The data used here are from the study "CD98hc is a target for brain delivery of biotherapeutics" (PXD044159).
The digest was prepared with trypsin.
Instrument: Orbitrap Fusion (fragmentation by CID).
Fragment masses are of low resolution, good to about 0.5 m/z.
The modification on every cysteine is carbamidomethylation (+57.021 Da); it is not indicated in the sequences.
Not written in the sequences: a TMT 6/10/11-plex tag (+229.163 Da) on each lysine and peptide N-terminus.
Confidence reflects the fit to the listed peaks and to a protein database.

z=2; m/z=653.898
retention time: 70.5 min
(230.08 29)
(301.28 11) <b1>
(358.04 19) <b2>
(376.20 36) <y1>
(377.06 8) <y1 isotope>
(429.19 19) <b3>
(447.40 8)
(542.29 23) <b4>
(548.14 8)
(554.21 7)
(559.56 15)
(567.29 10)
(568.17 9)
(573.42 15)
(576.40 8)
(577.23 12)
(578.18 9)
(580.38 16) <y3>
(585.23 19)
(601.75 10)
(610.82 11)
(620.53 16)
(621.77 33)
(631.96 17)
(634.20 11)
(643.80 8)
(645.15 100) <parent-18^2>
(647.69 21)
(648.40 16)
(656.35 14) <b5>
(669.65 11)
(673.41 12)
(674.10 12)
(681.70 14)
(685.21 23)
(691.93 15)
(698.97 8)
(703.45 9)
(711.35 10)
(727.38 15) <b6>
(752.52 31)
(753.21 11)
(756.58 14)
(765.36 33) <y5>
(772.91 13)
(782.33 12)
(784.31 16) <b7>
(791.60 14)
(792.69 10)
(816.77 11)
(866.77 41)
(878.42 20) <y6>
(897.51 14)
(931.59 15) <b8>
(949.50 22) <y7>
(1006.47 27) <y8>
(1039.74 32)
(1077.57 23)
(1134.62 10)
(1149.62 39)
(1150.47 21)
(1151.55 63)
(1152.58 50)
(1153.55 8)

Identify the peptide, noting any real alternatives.
AGALNAGFK
Reliability: 99%

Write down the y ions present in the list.
y1, y3, y5, y6, y7 and y8.

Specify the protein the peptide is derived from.
Glial fibrillary acidic protein (GFAP, P14136), residues 55 to 63.

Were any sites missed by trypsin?
No site was missed.